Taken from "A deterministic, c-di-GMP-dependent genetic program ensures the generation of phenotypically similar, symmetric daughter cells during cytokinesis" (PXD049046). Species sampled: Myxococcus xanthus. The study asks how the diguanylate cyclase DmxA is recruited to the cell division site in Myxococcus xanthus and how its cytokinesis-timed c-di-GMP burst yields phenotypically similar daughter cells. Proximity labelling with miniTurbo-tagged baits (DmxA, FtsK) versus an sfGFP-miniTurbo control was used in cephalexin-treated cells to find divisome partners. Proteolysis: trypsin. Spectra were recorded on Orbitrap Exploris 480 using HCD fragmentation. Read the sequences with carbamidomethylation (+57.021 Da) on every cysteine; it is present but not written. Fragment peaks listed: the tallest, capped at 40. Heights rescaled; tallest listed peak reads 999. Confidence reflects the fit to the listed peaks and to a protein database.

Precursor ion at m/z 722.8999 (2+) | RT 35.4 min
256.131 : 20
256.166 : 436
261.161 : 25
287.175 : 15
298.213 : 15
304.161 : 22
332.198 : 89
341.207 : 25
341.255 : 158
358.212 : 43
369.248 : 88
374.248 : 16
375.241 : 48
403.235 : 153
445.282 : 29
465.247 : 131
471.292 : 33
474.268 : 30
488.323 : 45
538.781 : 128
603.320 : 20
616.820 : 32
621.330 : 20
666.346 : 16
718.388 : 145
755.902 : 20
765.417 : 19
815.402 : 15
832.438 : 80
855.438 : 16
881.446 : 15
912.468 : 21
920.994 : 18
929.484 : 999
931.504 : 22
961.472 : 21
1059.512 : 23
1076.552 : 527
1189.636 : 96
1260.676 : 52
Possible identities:
  LAAIFPNPFGIER, probability 99%
Formula: C69H105N17O17; Mass error: -1.5 ppm; Intensity explained: 89%; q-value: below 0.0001
Fragment assignments:
256.131 : 20 (?)
256.166 : 436 (b3)
261.161 : 25 (internal-IF)
287.175 : 15 (?)
298.213 : 15 (?)
304.161 : 22 (y2)
332.198 : 89 (internal-AIF)
341.207 : 25 (?)
341.255 : 158 (a4)
358.212 : 43 (internal-IFP)
369.248 : 88 (b4)
374.248 : 16 (?)
375.241 : 48 (?)
403.235 : 153 (internal-AAIF)
445.282 : 29 (?)
465.247 : 131 (y8^2)
471.292 : 33 (?)
474.268 : 30 (y4)
488.323 : 45 (?)
538.781 : 128 (y9^2)
603.320 : 20 (y5-H2O)
616.820 : 32 (?)
621.330 : 20 (y5)
666.346 : 16 (?)
718.388 : 145 (y6)
755.902 : 20 (?)
765.417 : 19 (?)
815.402 : 15 (y7-NH3)
832.438 : 80 (y7)
855.438 : 16 (?)
881.446 : 15 (?)
912.468 : 21 (y8-NH3)
920.994 : 18 (?)
929.484 : 999 (y8)
931.504 : 22 (?)
961.472 : 21 (?)
1059.512 : 23 (y9-NH3)
1076.552 : 527 (y9)
1189.636 : 96 (y10)
1260.676 : 52 (y11)